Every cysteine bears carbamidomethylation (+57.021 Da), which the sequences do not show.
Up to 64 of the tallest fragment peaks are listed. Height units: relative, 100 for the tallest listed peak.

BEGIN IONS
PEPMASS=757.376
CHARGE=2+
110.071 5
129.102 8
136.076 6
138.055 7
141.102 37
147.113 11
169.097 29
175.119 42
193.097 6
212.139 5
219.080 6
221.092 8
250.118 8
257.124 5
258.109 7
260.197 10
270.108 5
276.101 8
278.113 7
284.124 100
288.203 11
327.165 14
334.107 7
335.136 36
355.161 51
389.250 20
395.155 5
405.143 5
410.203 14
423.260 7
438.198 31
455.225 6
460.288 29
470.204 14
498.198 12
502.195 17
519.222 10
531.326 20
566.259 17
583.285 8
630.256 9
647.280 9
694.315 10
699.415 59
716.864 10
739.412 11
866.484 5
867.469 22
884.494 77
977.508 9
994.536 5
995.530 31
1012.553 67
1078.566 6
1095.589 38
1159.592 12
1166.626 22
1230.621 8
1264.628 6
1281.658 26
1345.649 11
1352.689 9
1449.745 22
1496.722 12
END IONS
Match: PADAM(ox)QQGPAAATLR (almost certain)
PTMs: oxidation on M5 | Molecular formula: C62H104N20O22S | Theoretical neutral mass: 1512.7355 Da | Intensity explained: 76% | Source protein: Acetyl-CoA carboxylase isoform X1 (LOC118280471, A0A9R0E1S2) | Taxon: Spodoptera frugiperda | Precursor neutral mass: 1512.737 Da
Peak annotations:
- 175.119: y1
- 288.203: y2
- 389.250: y3
- 460.288: y4
- 531.326: y5
- 699.415: y7
- 884.494: y9
- 1012.553: y10
- 1159.592: y11
- 1230.621: y12
- 1345.649: y13
- 169.097: b2
- 284.124: b3
- 355.161: b4
- 502.195: b5
- 630.256: b6
- 739.412: y8-NH3
- 866.484: y9-H2O
- 867.469: y9-NH3
- 994.536: y10-H2O
- 995.530: y10-NH3
- 1095.589: y11-CH4SO
- 1166.626: y12-CH4SO
- 1281.658: y13-CH4SO
- 1352.689: y14-CH4SO
- 438.198: b5-CH4SO
- 566.259: b6-CH4SO
- 694.315: b7-CH4SO
- 141.102: a2
- 327.165: a4
- 219.080: int AM(ox)
- 257.124: int QQ
- 258.109: int ADA
- 276.101: int M(ox)Q
- 334.107: int DAM(ox)
- 405.143: int ADAM(ox)

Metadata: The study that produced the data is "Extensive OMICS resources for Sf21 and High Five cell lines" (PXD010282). The study's record names Spodoptera frugiperda and Trichoplusia ni. The digesting enzyme was trypsin. These are deconvoluted peaks, so an ion of higher charge, the precursor included, can appear at its 1+ m/z.